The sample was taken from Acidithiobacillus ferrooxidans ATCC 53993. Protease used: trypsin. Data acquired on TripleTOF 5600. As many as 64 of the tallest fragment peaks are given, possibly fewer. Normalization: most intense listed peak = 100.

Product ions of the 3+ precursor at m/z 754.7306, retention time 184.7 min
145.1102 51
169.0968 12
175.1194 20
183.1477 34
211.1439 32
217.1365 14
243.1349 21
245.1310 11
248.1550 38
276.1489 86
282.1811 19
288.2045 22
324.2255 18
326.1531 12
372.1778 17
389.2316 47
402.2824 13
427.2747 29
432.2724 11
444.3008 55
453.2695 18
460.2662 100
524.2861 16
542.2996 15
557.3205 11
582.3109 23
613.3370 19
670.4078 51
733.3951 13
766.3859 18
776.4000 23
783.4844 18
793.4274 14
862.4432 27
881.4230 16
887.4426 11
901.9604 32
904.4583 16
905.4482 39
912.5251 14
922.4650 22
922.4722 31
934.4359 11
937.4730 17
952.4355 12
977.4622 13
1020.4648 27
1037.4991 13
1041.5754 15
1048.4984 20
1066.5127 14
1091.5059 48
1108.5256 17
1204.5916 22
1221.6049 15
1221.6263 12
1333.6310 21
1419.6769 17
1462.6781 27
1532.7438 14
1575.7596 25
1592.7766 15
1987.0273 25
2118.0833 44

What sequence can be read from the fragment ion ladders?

In neutral form, the 3+ precursor at m/z 754.7306 has a mass of 2261.170 Da.

For the y series, read from the C-terminus and start from water plus a proton (19.018):
y1 175.1194: +156.1016 = R
y2 288.2045: +113.0851 = L/I
y3 444.3008: +156.0963 = R
y? 793.4274: +349.1266 = a gap that could be W + Y
y? 922.4722: +129.0448 = E
y? 1037.4991: +115.0269 = D
y? 1108.5256: +71.0265 = A
y? 1221.6263: +113.1007 = L/I
y? 1592.7766: +371.1503 = residues left unassigned
y? 1987.0273: +394.2507 = residues left unassigned
Last y ion to whole peptide (MH+): 275.15 = M with the terminal +144.10

b ions: N-terminus first, starting mass one proton (1.007):
b1 276.1489: +275.1416 = M with the terminal +144.10
b2 389.2316: +113.0827 = L/I
b3 460.2662: +71.0346 = A
b4 557.3205: +97.0543 = P
b5 670.4078: +113.0873 = L/I
b6 783.4844: +113.0766 = L/I
b7 912.5251: +129.0407 = E
b8 1041.5754: +129.0503 = E

Putting the steps together: (+144.10)-MLAPLLEELADE[349.1266]RLR. This is not a full sequence. I and L are not distinguished.

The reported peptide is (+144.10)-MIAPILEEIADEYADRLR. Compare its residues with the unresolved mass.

349.1266 = YAD (calculated 349.127)
Peptide mass: 2261.185 Da (calculated).

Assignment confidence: 99%
Fragment annotation:
cleaved tag 145.1102
internal-AP 169.0968
y1 175.1194
internal-PI-CO 183.1477
internal-PI 211.1439
internal-LE 243.1349
a1 248.1550
b1 276.1489
internal-IAP 282.1811
y2 288.2045
internal-PIL 324.2255
b2 389.2316
y3-NH3 427.2747
a3 432.2724
y3 444.3008
internal-PILE 453.2695
b3 460.2662
y4-NH3 542.2996
b4 557.3205
internal-PILEE 582.3109
y5-NH3 613.3370
b5 670.4078
y6-NH3 776.4000
b6 783.4844
y6 793.4274
y15²⁺ 901.9604
y7-H2O 904.4583
y7-NH3 905.4482
b7 912.5251
y7 922.4722
y16²⁺ 937.4730
y8-NH3 1020.4648
y8 1037.4991
b8 1041.5754
y9-NH3 1091.5059
y9 1108.5256
y10-NH3 1204.5916
y10 1221.6263
y11-NH3 1333.6310
y12-NH3 1462.6781
y13-NH3 1575.7596
y13 1592.7766
y17 1987.0273